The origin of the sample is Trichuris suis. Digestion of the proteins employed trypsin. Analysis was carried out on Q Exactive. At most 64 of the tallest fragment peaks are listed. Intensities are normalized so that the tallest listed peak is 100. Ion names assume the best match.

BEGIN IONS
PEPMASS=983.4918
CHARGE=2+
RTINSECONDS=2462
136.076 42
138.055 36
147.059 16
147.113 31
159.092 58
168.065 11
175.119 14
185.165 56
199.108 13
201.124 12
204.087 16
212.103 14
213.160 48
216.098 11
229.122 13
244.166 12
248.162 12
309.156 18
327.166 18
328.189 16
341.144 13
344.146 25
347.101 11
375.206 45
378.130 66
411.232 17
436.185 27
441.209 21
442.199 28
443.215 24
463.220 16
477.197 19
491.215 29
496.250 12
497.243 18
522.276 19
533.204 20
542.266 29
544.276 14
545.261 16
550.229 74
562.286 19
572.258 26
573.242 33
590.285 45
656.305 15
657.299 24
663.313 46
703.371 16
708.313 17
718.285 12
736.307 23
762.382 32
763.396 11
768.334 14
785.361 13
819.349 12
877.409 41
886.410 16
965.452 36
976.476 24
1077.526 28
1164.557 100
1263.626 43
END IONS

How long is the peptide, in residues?
17 amino acid residues.

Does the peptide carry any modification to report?
Yes, the peptide is modified: carbamidomethylation on C15.

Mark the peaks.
{"y1 +K": 147.113, "y3 +C[Carbamidomethyl]E": 436.185, "y4 +N": 550.229, "y5 +I": 663.313, "y6 +V": 762.382, "y7 +D": 877.409, "y8 +V": 976.476, "y9 +T": 1077.526, "y10 +S": 1164.557, "y11 +V": 1263.626, "b2 +IV": 213.160, "b5 +FDD": 590.285, "b6 +L": 703.371, "y4-17": 533.204, "a2": 185.165, "a5": 562.286, "internal DLV": 328.189, "internal DDL": 344.146, "internal FDD": 378.130, "internal DDLV": 443.215, "internal VFDD": 477.197, "internal FDDL": 491.215}

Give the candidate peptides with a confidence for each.
IVFDDLVSTVDVINC[Carbamidomethyl]EK
Assignment confidence: firm
Also possible: none

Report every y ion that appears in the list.
y1, y3, y4, y5, y6, y7, y8, y9, y10 and y11.